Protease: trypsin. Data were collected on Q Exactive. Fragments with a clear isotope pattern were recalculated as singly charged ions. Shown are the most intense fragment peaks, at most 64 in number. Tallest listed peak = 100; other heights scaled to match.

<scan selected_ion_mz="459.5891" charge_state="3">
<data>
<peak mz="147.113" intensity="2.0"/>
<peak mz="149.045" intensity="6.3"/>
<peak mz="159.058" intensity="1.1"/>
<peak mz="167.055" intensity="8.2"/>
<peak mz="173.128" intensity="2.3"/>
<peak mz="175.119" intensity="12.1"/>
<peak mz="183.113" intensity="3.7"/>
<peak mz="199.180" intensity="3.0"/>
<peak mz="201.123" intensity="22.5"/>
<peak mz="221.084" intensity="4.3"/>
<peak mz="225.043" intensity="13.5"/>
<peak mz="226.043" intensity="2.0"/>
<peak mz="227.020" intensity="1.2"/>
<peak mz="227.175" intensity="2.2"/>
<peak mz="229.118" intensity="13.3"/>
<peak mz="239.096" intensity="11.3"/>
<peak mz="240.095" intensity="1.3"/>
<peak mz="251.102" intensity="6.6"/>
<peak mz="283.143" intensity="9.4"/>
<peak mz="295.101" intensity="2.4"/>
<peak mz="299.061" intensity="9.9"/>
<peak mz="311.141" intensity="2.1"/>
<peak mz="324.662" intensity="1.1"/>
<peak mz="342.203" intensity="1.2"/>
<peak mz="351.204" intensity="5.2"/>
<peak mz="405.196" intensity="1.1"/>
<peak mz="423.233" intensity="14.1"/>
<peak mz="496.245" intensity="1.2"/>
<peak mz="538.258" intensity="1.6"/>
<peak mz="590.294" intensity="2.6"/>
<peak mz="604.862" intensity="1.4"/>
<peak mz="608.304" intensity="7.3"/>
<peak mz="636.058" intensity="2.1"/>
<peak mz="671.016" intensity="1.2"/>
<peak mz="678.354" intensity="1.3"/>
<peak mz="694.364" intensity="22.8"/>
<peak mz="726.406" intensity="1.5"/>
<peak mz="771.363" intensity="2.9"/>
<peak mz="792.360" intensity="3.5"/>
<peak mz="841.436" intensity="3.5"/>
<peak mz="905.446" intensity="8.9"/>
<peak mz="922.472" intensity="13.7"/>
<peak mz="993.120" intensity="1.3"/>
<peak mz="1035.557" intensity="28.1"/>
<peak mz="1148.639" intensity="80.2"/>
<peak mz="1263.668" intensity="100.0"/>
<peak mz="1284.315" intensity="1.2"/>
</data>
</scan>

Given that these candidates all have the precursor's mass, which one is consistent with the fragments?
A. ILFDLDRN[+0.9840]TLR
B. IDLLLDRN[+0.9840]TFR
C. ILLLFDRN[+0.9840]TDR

(B)
Ion matches (b and y): 3 for A, 11 for B and 3 for C.

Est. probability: 98%
Ions assigned: 1263.67 is y10, 1148.64 is y9, 1035.56 is y8, 694.36 is y5, 201.12 is a2, 423.23 is y3, 922.47 is y7, 229.12 is b2, 175.12 is y1, 905.45 is y7-NH3, 792.36 is y6-NH3, 199.18 is int(LL-CO), 227.18 is int(LL), 538.26 is y4, 342.20 is b3, 405.20 is y6^2